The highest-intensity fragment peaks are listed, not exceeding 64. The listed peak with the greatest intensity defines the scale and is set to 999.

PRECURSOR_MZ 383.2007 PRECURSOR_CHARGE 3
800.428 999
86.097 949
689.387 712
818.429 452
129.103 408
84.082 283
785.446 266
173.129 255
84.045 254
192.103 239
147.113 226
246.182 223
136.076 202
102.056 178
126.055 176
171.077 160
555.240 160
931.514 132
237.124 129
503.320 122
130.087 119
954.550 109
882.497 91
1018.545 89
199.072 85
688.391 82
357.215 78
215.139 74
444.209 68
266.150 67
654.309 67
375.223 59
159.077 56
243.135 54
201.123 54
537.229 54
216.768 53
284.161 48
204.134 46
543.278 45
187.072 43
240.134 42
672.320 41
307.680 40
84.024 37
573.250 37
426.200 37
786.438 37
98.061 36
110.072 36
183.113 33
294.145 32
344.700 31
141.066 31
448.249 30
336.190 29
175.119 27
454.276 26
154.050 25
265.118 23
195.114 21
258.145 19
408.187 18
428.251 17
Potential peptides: {"ESIEGEKEVK": "99%"}
Mods: none
Theoretical neutral mass: 1146.5768 Da
Precursor error: +3.0 ppm
Explained intensity: 59%
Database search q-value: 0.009
From protein: Chromodomain-helicase-DNA-binding protein 4 (CHD4, Q14839)
Location: 1575-1584
Order not fixed by the main ion series: G5-E6
Peaks accounted for:
86.097,imm. L/I
689.387,y6
818.429,y7
129.103,y1-H2O
84.082,imm. K-NH3
173.129,internal SI-CO
84.045,imm. E-H2O
147.113,y1
246.182,y2
102.056,a1
931.514,y8
503.320,y4
130.087,y1-NH3
1018.545,y9
199.072,b2-H2O
357.215,y3-H2O
215.139,internal IE-CO
444.209,internal EGEK
375.223,y3
159.077,internal EG-CO
243.135,internal IE
201.123,internal SI
187.072,internal EG
240.134,internal EK-H2O
307.680,y5-H2O 2+
183.113,internal SI-H2O
336.190,y6-H2O 2+
258.145,internal EK

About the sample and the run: This sample is of Homo sapiens origin. Experimental condition: extract: MHC class I immunoprecipitated peptides. The peptides under study were measured in the absence of a protease digestion step. For these measurements the instrument was orbitrap.